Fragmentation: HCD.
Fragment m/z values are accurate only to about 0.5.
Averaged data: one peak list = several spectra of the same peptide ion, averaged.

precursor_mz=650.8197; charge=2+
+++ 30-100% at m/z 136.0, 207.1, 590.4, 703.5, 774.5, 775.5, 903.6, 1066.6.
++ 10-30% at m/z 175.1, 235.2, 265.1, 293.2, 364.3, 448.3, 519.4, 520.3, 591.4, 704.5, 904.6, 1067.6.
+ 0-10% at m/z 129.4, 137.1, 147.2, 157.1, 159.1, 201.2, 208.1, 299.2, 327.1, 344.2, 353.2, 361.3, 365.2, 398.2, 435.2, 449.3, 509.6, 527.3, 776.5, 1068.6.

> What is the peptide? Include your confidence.
AYYEALAASWR
Confidence: secure, 99%
Other candidates: nothing close

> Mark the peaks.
{"y1": 175.1, "y2": 361.3, "y3": 448.3, "y4": 519.4, "y5": 590.4, "y6": 703.5, "y7": 774.5, "y8": 903.6, "y9": 1066.6, "b2": 235.2, "b3": 398.2, "b4": 527.3, "y1-H2O": 157.1, "y2-NH3": 344.2, "a2": 207.1, "imm Y": 136.0, "imm W": 159.1, "y3 13C": 449.3, "y4 13C": 520.3, "y5 13C": 591.4, "y6 13C": 704.5, "y7 13C": 775.5, "y8 13C": 904.6, "y9 13C": 1067.6}